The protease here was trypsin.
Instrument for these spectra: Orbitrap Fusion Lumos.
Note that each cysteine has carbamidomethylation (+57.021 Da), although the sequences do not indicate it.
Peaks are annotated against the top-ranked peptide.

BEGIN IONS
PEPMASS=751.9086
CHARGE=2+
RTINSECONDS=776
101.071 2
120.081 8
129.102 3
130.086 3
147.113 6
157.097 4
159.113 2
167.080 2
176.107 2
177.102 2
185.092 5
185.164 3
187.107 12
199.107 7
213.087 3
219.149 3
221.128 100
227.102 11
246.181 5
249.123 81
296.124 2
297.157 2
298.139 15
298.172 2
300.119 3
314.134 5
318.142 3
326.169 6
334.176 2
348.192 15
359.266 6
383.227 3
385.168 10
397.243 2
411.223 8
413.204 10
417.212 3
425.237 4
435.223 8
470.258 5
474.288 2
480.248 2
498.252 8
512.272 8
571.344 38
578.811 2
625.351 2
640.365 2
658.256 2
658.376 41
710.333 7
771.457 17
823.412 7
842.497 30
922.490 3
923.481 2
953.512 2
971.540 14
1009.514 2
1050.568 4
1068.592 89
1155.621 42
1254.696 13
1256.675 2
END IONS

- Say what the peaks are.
  120.08 -> immonium F; 129.10 -> y(1)-H2O; 130.09 -> y(1)-NH3; 147.11 -> y(1); 157.10 -> internal SP-CO; 159.11 -> internal VS-CO; 167.08 -> internal SP-H2O; 185.09 -> internal SP; 187.11 -> internal VS; 199.11 -> internal PE-CO; 213.09 -> internal PD; 221.13 -> a(2); 227.10 -> internal PE; 246.18 -> y(2); 249.12 -> b(2); 296.12 -> internal SPE-H2O; 298.14 -> internal PEA; 300.12 -> internal SPD; 314.13 -> internal SPE; 326.17 -> internal PDL; 334.18 -> internal FVS; 348.19 -> b(3); 359.27 -> y(3); 385.17 -> internal SPEA; 411.22 -> internal PEAI; 413.20 -> internal VSPE; 417.21 -> b(4)-H2O; 425.24 -> internal PDLV; 435.22 -> b(4); 474.29 -> y(4); 498.25 -> internal PEAIS; 571.34 -> y(5); 640.37 -> y(6)-H2O; 658.38 -> y(6); 771.46 -> y(7); 842.50 -> y(8); 971.54 -> y(9); 1068.59 -> y(10); 1155.62 -> y(11); 1254.70 -> y(12)

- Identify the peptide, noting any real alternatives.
  TFVSPEAISPDLVK (0.99)

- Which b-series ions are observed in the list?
  b2, b3 and b4.

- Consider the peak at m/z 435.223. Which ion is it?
  m/z 435.223 is due to b(4), that is, the first 4 residues (TFVS), charge 1+.

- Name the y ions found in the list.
  y1, y2, y3, y4, y5, y6, y7, y8, y9, y10, y11 and y12.